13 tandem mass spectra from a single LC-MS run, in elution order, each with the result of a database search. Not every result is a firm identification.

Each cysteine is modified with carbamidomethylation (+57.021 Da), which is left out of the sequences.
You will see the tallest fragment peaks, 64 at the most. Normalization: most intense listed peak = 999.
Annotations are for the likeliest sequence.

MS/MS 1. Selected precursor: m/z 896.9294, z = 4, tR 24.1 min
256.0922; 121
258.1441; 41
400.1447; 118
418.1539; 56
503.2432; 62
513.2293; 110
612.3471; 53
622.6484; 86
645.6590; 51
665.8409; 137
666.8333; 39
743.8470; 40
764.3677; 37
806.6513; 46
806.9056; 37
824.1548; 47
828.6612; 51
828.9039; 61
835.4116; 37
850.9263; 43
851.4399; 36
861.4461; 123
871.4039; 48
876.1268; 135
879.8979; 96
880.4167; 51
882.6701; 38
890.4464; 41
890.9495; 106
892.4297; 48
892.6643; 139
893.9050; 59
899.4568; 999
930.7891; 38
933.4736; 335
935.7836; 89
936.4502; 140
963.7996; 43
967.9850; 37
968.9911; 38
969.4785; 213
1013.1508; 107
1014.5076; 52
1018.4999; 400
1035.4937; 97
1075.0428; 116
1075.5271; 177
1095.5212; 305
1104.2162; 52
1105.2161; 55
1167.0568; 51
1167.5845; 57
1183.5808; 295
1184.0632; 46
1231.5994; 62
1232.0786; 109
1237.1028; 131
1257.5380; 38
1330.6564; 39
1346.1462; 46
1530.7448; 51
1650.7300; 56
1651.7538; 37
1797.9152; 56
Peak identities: 1330.6564: y(12) | 665.8409: y(12)++ | 1530.7448: y(14) +AE | 850.9263: y(16)++ +GI | 1797.9152: y(17) +P | 899.4568: y(17)++ | 967.9850: y(18)++ +H | 645.6590: y(18)+++ | 1167.0568: y(22)++ | 1231.5994: y(23)++ +E | 1346.1462: y(25)++ +TK | 935.7836: y(26)+++ +N | 969.4785: y(27)+++ +T | 1018.4999: y(28)+++ +F | 1104.2162: y(31)+++ +SGI | 418.1539: b(5) | 893.9050: b(17)++ | 890.4464: y(17)-H2O++ | 890.9495: y(17)-NH3++ | 256.0922: b(3)-H2O | 400.1447: b(5)-H2O | 513.2293: b(6)-H2O | 892.4297: prec-NH3++++ | 258.1441: int. KE
Top hit: GSESGIFTNTKESSSHHPGIAEFPSRGKSSSYSK via the M+1 peak
Est. probability: 0.80
Lower-ranked matches: GSESGIFTN[+0.9840]TKESSSHHPGIAEFPSRGKSSSYSK (prob. 0.10)
The 1 Da shift has two readings: isotope or deamidation.

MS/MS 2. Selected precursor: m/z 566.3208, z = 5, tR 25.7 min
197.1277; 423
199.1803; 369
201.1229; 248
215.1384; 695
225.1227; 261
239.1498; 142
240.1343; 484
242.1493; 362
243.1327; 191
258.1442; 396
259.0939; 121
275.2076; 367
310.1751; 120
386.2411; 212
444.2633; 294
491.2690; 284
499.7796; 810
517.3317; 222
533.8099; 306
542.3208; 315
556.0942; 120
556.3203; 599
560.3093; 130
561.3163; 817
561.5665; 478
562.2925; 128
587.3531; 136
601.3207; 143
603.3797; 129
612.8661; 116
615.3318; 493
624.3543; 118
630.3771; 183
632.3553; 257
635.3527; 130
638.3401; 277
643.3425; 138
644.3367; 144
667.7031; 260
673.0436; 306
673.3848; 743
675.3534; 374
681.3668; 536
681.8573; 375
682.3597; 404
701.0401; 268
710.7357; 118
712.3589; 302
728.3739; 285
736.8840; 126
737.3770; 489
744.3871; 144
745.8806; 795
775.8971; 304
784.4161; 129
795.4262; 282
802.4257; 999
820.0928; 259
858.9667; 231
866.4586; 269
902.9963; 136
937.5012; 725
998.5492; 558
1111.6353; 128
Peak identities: 275.2076: y(2) +KK | 603.3797: y(5) +AKE | 681.3668: y(11)++ | 745.8806: y(12)++ +E | 802.4257: y(13)++ +L | 858.9667: y(14)++ +I | 820.0928: y(20)+++ | 998.5492: b(8) | 499.7796: b(8)++ | 1111.6353: b(9) +I | 556.3203: b(9)++ | 612.8661: b(10)++ +I | 386.2411: y(3)-H2O | 615.3318: y(10)-NH3++ | 736.8840: y(12)-H2O++ | 737.3770: y(12)-NH3++ | 491.2690: b(8)-NH3++
Top hit: LKKLEEEQIILEDQNCKLAKEKK
Est. probability: 0.90
Lower-ranked matches: nothing close
Order not fixed by the main ion series: L1-K3, L4-Q8, D13-L18, A19-E21

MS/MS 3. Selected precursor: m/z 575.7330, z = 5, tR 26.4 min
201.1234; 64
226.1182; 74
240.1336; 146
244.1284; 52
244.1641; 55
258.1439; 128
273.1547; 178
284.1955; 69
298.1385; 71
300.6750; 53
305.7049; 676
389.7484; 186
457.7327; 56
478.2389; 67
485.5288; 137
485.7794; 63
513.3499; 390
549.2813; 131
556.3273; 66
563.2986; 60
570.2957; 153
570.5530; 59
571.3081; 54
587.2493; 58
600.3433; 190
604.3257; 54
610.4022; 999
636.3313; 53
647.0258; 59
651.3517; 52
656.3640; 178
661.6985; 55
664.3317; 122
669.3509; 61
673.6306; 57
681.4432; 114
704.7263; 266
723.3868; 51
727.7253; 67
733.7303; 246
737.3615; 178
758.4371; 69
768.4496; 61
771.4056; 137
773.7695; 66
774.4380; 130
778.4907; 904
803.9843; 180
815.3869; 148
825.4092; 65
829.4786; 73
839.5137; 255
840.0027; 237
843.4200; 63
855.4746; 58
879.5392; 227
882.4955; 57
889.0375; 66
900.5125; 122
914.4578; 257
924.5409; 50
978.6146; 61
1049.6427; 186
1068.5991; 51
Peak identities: 513.3499: y(4) | 610.4022: y(5) +P | 305.7049: y(5)++ | 681.4432: y(6) +A | 778.4907: y(7) +P | 389.7484: y(7)++ | 879.5392: y(8) +T | 978.6146: y(9) +V | 1049.6427: y(10) +A | 803.9843: y(15)++ | 889.0375: y(17)++ +VA | 773.7695: y(23)+++ | 284.1955: b(3) +ALV | 201.1234: int. VT | 226.1182: int. VSG-H2O | 240.1336: int. EK-H2O | 244.1284: int. VSG | 258.1439: int. EK | 273.1547: int. SGK | 298.1385: int. PAE
Top hit: ALVSGKPAESSAVAATEKKAVTPAPPIKR
Est. probability: 0.90
Lower-ranked matches: nothing close
Order not fixed by the main ion series: A1-V3, S4-K6, P7-A12, V13-A14, A15-K19, P26-R29

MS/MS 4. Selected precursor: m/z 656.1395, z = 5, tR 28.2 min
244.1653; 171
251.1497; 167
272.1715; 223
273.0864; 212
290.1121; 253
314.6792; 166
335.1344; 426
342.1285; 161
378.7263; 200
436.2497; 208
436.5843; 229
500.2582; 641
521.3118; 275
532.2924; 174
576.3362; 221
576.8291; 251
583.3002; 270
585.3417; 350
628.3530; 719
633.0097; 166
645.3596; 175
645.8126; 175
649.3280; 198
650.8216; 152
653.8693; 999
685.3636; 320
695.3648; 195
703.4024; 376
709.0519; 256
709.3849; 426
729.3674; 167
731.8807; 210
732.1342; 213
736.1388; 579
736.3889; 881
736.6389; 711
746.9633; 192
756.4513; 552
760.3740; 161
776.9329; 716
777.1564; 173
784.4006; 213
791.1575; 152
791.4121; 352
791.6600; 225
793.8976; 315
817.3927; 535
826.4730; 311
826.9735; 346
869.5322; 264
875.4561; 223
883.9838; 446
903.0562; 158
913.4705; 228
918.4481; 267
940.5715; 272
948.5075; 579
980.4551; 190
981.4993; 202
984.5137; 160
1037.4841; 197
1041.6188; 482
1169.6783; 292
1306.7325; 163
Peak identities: 272.1715: y(2) +PR | 500.2582: y(4) +NN | 628.3530: y(5) +K | 314.6792: y(5)++ | 756.4513: y(6) +K | 378.7263: y(6)++ | 869.5322: y(7) +I | 940.5715: y(8) +A | 1041.6188: y(9) +T | 521.3118: y(9)++ | 1169.6783: y(10) +Q | 585.3417: y(10)++ | 1306.7325: y(11) +H | 653.8693: y(11)++ | 436.2497: y(11)+++ | 703.4024: y(12)++ +V | 776.9329: y(13)++ +F | 826.4730: y(14)++ +V | 883.9838: y(15)++ +D | 948.5075: y(16)++ +E | 709.0519: y(18)+++ +TK | 875.4561: y(22)+++ | 335.1344: b(3) +NGY | 576.3362: y(10)-H2O++ | 576.8291: y(10)-NH3++ | 645.3596: y(11)-NH3++ | 436.5843: y(11)+++ iso1 | 709.3849: y(18)+++ iso1 | 826.9735: y(14)++ iso1
Top hit: NGYGFINRNDTKEDVFVHQTAIKKNNPR via the M+1 peak
Est. probability: 0.75
Lower-ranked matches: N[+0.9840]GYGFINRNDTKEDVFVHQTAIKKNNPR (prob. 0.05)

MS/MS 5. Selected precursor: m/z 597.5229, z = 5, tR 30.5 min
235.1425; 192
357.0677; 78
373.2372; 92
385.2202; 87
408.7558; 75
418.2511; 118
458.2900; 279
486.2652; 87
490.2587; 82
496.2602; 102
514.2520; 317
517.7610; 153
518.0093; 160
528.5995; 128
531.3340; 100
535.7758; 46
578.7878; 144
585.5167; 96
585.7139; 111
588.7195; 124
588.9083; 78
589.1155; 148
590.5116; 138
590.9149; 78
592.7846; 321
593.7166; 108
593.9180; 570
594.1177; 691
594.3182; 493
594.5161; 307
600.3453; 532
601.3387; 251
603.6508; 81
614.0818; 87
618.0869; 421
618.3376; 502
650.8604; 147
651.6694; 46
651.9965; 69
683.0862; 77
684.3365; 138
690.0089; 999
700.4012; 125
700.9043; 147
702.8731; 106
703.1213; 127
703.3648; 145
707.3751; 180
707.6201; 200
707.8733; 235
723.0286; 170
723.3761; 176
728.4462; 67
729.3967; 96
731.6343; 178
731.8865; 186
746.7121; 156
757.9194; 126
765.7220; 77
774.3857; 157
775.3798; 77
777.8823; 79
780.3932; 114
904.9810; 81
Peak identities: 418.2511: y(3) +SRR | 531.3340: y(4) +L | 373.2372: y(6)++ +TI | 408.7558: y(7)++ +A | 458.2900: y(8)++ +V | 601.3387: y(11)++ +GND | 650.8604: y(12)++ +V | 700.4012: y(13)++ +V | 757.9194: y(14)++ +D | 600.3453: y(16)+++ +KR | 385.2202: b(3) +RVE | 592.7846: b(9)++ | 490.2587: b(11)+++ +KR | 528.5995: b(12)+++ +D | 651.6694: b(16)+++ | 690.0089: b(17)+++ +D | 723.0286: b(18)+++ +V | 746.7121: b(19)+++ +A | 780.3932: b(20)+++ +T | 728.4462: y(6)-NH3 | 593.7166: prec-H2O^5 | 593.9180: prec-NH3^5 | 594.1177: prec-NH3^5 iso1 | 594.3182: prec-NH3^5 iso2 | 594.5161: prec-NH3^5 iso3 | 700.9043: y(13)++ iso1
Top hit: RVEEQREQEKRDVVGNDVATILSRR via the M+1 peak
Est. probability: 0.90
Lower-ranked matches: nothing close
Order not fixed by the main ion series: R1-E3, E4-E9, K10-R11, G15-N16, S23-R25

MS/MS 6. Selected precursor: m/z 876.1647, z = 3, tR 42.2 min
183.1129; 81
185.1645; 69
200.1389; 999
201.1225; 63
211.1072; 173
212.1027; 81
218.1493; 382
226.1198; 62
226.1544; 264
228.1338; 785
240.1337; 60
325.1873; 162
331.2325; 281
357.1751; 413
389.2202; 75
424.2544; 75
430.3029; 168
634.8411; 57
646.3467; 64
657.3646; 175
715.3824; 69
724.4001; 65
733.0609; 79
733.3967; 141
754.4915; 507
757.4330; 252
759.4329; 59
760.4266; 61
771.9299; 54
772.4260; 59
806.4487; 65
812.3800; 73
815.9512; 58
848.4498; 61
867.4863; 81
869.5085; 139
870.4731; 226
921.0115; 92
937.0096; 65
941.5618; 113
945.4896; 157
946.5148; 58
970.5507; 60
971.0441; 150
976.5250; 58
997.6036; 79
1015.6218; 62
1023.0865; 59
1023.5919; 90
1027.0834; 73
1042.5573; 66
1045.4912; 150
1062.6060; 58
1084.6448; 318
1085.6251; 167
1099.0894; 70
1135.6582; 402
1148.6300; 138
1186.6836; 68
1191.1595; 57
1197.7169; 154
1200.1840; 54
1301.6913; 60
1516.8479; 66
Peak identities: 218.1493: y(2) +AK | 331.2325: y(3) +I | 430.3029: y(4) +V | 754.4915: y(7) +PNI | 869.5085: y(8) +D | 997.6036: y(9) +K | 1084.6448: y(10) +S | 1197.7169: y(11) +L | 941.5618: y(17)++ | 1023.0865: y(18)++ +Y | 1135.6582: y(20)++ +PK | 1200.1840: y(21)++ +E | 228.1338: b(2) +NL | 357.1751: b(3) +E | 1301.6913: b(11) | 715.3824: b(12)++ +K | 771.9299: b(13)++ +L | 937.0096: b(16)++ +SKD | 1042.5573: b(18)++ +PN | 1099.0894: b(19)++ +I | 1148.6300: b(20)++ +V | 201.1225: y(2)-NH3 | 1191.1595: y(21)-H2O++ | 211.1072: b(2)-NH3 | 806.4487: b(14)-H2O++ | 976.5250: b(17)-H2O++ | 200.1389: a(2) | 870.4731: prec-NH3+++ | 212.1027: int. PN | 226.1544: int. PK | 325.1873: int. PNI | 389.2202: int. PKY | 424.2544: int. PNIV | 772.4260: b(13)++ iso1 | 1023.5919: y(18)++ iso1
Top hit: NLEPKYKELGEKLSKDPNIVIAK
Est. probability: 0.99
Lower-ranked matches: nothing close
Order not fixed by the main ion series: N1-L2, P4-K5, K7-E11, P17-N18, A22-K23

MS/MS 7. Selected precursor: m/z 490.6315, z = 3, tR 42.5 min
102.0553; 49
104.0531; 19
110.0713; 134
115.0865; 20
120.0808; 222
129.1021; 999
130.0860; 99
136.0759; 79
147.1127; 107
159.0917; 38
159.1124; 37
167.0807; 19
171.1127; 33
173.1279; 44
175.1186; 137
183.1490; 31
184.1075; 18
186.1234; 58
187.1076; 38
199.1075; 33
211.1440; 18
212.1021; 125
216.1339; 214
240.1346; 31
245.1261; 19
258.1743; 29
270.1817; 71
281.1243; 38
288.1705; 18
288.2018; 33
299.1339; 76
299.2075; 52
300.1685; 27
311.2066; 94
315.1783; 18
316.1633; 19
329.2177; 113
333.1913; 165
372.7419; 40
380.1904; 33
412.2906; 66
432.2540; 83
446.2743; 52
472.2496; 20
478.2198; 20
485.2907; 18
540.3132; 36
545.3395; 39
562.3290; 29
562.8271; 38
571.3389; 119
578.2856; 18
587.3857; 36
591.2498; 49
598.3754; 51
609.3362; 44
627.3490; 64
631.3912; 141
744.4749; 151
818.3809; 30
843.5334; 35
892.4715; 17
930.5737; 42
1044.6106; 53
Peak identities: 147.1127: y(1) +K | 333.1913: y(2) +W | 446.2743: y(3) +I | 631.3912: y(5) +GK | 744.4749: y(6) +L | 372.7419: y(6)++ | 930.5737: y(8) +SV | 1044.6106: y(9) +N | 571.3389: y(10)++ +P | 216.1339: b(2) +SK | 329.2177: b(3) +L | 540.3132: b(5) +PN | 627.3490: b(6) +S | 129.1021: y(1)-H2O | 130.0860: y(1)-NH3 | 315.1783: y(2)-H2O | 316.1633: y(2)-NH3 | 562.3290: y(10)-H2O++ | 562.8271: y(10)-NH3++ | 199.1075: b(2)-NH3 | 311.2066: b(3)-H2O | 609.3362: b(6)-H2O | 270.1817: int. VLG | 281.1243: int. PNS-H2O | 299.1339: int. PNS | 299.2075: int. LGK | 412.2906: int. LGKI | 159.0917: immonium W
Top hit: SKLPNSVLGKIWK
Est. probability: 0.99
Lower-ranked matches: nothing close
Order not fixed by the main ion series: S1-K2, G9-K10

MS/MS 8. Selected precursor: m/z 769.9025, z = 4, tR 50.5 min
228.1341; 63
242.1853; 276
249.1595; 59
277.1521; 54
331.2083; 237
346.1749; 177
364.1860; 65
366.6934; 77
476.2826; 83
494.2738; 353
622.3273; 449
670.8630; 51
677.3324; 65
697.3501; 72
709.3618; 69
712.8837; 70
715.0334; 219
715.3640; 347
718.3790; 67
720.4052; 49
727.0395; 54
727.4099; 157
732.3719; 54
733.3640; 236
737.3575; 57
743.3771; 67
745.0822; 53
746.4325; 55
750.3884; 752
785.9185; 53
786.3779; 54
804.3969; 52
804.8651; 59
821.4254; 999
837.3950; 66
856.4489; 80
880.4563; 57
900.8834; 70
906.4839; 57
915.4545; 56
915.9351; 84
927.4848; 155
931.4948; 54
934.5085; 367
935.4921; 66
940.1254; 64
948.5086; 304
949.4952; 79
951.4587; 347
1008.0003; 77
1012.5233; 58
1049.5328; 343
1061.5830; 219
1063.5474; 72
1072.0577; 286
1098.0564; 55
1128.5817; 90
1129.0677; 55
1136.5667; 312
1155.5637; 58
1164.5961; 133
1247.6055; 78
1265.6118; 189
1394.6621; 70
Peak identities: 331.2083: y(3) +GVR | 494.2738: y(4) +Y | 622.3273: y(5) +Q | 750.3884: y(6) +Q | 821.4254: y(7) +A | 934.5085: y(8) +L | 1049.5328: y(9) +D | 1136.5667: y(10) +S | 1265.6118: y(11) +E | 1394.6621: y(12) +E | 242.1853: b(2) +LK | 715.3640: b(7) | 906.4839: b(17)++ | 1072.0577: b(20)++ +ESD | 715.0334: b(20)+++ | 1128.5817: b(21)++ +L | 733.3640: y(6)-NH3 | 804.3969: y(7)-NH3 | 1247.6055: y(11)-H2O | 697.3501: b(7)-H2O | 1063.5474: b(20)-NH3++
Top hit: LKAEGSEIRLAKVDATEESDLAQQYGVR
Est. probability: 0.90
Lower-ranked matches: nothing close
Order not fixed by the main ion series: L1-K2, A3-E7, I8-T16, G26-R28

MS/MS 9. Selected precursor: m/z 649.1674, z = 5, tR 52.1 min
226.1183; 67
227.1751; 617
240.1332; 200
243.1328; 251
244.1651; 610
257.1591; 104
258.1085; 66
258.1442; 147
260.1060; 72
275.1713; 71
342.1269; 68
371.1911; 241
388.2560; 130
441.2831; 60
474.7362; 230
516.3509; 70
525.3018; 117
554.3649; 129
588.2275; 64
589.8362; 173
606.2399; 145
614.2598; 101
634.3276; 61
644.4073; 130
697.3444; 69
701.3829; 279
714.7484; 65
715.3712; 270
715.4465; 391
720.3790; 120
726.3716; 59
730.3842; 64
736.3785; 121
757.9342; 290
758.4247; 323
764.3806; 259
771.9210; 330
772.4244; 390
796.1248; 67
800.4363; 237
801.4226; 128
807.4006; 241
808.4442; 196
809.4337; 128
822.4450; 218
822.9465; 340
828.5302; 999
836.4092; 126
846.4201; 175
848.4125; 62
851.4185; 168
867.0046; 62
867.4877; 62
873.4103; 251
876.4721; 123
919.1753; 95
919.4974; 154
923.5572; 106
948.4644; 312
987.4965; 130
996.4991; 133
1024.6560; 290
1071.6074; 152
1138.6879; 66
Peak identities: 275.1713: y(2) +QK | 388.2560: y(3) +I | 516.3509: y(4) +K | 644.4073: y(5) +Q | 715.4465: y(6) +A | 828.5302: y(7) +I | 1024.6560: y(9) +PV | 1138.6879: y(10) +N | 867.0046: y(15)++ | 923.5572: y(16)++ +L | 714.7484: y(19)+++ +PQA | 227.1751: b(2) +LI | 257.1591: y(2)-H2O | 258.1442: y(2)-NH3 | 371.1911: int. LEQ | 441.2831: int. IAQK
Top hit: LILEQMQKDPQALSEHLKNPVIAQKIQK via the M+1 peak
Est. probability: 0.85
Lower-ranked matches: nothing close
Order not fixed by the main ion series: L3-D9, P10-A12, S14-K18, P20-V21, Q27-K28

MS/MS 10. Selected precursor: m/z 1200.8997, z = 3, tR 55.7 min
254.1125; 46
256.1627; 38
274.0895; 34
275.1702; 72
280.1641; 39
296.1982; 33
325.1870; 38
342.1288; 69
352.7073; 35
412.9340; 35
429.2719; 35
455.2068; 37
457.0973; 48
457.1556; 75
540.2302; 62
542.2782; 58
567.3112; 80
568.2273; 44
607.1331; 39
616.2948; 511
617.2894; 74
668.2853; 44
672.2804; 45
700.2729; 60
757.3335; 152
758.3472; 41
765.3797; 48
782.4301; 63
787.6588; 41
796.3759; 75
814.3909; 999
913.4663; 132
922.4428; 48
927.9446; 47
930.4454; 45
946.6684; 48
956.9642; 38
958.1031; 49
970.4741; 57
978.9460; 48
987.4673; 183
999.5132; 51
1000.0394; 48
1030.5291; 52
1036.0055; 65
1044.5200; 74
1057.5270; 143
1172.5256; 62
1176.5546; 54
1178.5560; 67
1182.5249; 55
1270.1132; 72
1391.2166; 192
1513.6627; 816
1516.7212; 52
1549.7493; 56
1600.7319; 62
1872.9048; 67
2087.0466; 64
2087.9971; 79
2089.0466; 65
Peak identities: 275.1702: y(3) +AGK | 616.2948: y(6) +PED | 814.3909: y(8) +PT | 913.4663: y(9) +V | 970.4741: y(10) +G | 1057.5270: y(11) +S | 1172.5256: y(12) +D | 1513.6627: y(15) +PED | 757.3335: y(15)++ | 1600.7319: y(30)++ | 782.4301: b(8) | 930.4454: b(17)++ | 987.4673: b(18)++ +N | 2087.0466: b(19) +I | 796.3759: y(8)-H2O | 978.9460: b(18)-NH3++ | 296.1982: int. PVV | 325.1870: int. NIP | 342.1288: int. PED | 457.1556: int. PEDD | 540.2302: int. PTPED | 567.3112: int. PSSPVV
Top hit: SKPSSPVVSEKEFNLDDNIPEDDSGVPTPEDAGK via the M+1 peak
Est. probability: 0.90
Lower-ranked matches: nothing close
Order not fixed by the main ion series: S1-S4, S5-V8, S9-D17, P20-D22, P27-T28, P29-D31, A32-K34

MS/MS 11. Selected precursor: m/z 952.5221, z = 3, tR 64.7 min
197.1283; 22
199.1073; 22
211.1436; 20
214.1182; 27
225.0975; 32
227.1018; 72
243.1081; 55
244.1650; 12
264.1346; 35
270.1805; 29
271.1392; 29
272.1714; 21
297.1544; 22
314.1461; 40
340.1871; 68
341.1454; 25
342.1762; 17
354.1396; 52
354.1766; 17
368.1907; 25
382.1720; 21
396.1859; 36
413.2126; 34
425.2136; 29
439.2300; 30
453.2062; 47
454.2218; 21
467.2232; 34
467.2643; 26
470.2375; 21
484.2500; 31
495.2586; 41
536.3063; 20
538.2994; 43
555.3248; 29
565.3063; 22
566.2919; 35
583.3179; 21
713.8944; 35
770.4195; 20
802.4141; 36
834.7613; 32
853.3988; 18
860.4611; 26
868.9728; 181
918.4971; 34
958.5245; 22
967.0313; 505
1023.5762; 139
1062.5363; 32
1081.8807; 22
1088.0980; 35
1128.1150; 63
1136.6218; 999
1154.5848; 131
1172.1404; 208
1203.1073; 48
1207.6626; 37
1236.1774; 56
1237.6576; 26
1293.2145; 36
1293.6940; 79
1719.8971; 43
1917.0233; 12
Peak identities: 868.9728: y(18)++ | 918.4971: y(19)++ +V | 967.0313: y(20)++ +P | 1023.5762: y(21)++ +L | 1088.0980: y(22)++ +E | 1136.6218: y(23)++ +P | 1172.1404: y(24)++ +A | 1207.6626: y(25)++ +A | 1236.1774: y(26)++ +G | 270.1805: b(3) +GIV | 583.3179: b(7) | 1719.8971: y(18)-NH3 | 860.4611: y(18)-NH3++ | 958.5245: y(20)-NH3++ | 1128.1150: y(23)-NH3++ | 495.2586: b(6)-NH3 | 565.3063: b(7)-H2O | 566.2919: b(7)-NH3 | 555.3248: a(7) | 197.1283: int. PV | 199.1073: int. PT | 211.1436: int. LP | 214.1182: int. VN | 227.1018: int. PE | 243.1081: int. NGA | 271.1392: int. VNG | 297.1544: int. GAAP | 314.1461: int. NGAA | 340.1871: int. PEL | 342.1762: int. VNGA | 536.3063: int. PELPV
Top hit: GIVNGAAPELPVPTGGPAVGAREQALAVSR via the M+1 peak
Est. probability: 0.90
Lower-ranked matches: nothing close
Order not fixed by the main ion series: G1-V3, P13-R30

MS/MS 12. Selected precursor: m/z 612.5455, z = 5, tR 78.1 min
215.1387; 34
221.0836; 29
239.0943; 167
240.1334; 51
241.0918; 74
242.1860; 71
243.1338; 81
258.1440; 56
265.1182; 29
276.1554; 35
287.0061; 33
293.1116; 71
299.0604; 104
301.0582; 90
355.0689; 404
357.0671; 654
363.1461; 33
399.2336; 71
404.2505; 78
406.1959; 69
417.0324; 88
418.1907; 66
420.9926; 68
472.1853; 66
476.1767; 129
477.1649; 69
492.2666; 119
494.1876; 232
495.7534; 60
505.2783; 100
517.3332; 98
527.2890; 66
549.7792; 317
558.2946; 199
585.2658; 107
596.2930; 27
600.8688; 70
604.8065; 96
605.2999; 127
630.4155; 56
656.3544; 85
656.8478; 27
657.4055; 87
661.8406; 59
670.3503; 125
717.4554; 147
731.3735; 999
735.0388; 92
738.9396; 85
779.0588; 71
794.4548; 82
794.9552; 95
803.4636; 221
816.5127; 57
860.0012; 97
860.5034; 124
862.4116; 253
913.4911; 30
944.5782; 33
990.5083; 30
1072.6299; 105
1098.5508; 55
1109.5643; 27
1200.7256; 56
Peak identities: 276.1554: y(2) +EK | 404.2505: y(3) +K | 517.3332: y(4) +L | 630.4155: y(5) +L | 717.4554: y(6) +S | 816.5127: y(7) +V | 944.5782: y(8) +Q | 1072.6299: y(9) +Q | 1200.7256: y(10) +K | 600.8688: y(10)++ | 657.4055: y(11)++ +L | 738.9396: y(12)++ +Y | 803.4636: y(13)++ +E | 860.0012: y(14)++ +I | 399.2336: b(3) +RLE | 527.2890: b(4) +Q | 492.2666: b(9)++ | 1098.5508: b(10) +D | 549.7792: b(10)++ | 670.3503: b(12)++ +QI | 258.1440: y(2)-H2O | 794.4548: y(13)-H2O++ | 794.9552: y(13)-NH3++ | 604.8065: b(11)-H2O++ | 605.2999: b(11)-NH3++ | 661.8406: b(12)-NH3++ | 406.1959: int. IEY | 860.5034: y(14)++ iso1
Top hit: RLEQKGAEADQIIEYLKQQVSLLKEK via the M+1 peak
Est. probability: 0.90
Lower-ranked matches: nothing close
Order not fixed by the main ion series: R1-E3, K5-A9, Q11-I12, E25-K26

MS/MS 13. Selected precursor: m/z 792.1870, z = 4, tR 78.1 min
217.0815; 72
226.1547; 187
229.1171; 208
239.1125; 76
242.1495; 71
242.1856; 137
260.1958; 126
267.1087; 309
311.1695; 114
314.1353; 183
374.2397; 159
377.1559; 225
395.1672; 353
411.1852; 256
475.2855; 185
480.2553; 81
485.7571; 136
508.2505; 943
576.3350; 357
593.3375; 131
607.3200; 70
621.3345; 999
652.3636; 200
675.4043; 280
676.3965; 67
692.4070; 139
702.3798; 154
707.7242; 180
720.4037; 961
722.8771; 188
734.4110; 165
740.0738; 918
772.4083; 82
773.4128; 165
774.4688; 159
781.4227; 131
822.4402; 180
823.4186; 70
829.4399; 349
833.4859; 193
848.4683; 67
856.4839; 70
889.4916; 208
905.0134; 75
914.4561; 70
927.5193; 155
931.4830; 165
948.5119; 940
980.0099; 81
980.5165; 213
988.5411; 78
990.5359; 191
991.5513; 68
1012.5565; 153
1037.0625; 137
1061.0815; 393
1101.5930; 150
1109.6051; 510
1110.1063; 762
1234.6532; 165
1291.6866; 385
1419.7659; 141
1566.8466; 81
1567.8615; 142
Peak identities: 260.1958: y(2) +LK | 374.2397: y(3) +N | 475.2855: y(4) +T | 576.3350: y(5) +T | 675.4043: y(6) +V | 774.4688: y(7) +V | 889.4916: y(8) +D | 990.5359: y(9) +T | 1234.6532: y(11) +PF | 1291.6866: y(12) +G | 1419.7659: y(13) +K | 1566.8466: y(14) +F | 1012.5565: y(18)++ | 1061.0815: y(19)++ +P | 707.7242: y(19)+++ | 1109.6051: y(20)++ +P | 740.0738: y(20)+++ | 267.1087: b(2) +HE | 395.1672: b(3) +Q | 508.2505: b(4) +I | 621.3345: b(5) +L | 311.1695: b(5)++ | 720.4037: b(6) +V | 833.4859: b(7) +L | 948.5119: b(8) +D | 242.1856: y(2)-H2O | 377.1559: b(3)-H2O | 239.1125: a(2) | 480.2553: a(4) | 593.3375: a(5) | 692.4070: a(6) | 217.0815: int. TD | 229.1171: int. LD | 242.1495: int. QI | 314.1353: int. PTD | 411.1852: int. DPPT | 652.3636: int. PPTDLK | 702.3798: int. PTDLKF | 1110.1063: y(20)++ iso1 | 1567.8615: y(14) iso1
Top hit: HEQILVLDPPTDLKFKGPFTDVVTTNLK
Est. probability: 0.99
Lower-ranked matches: nothing close
Order not fixed by the main ion series: H1-E2, T11-K14, P18-F19, L27-K28

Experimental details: The sample under study is from Homo sapiens. Digestion enzyme: trypsin. How were the ions fragmented? By HCD.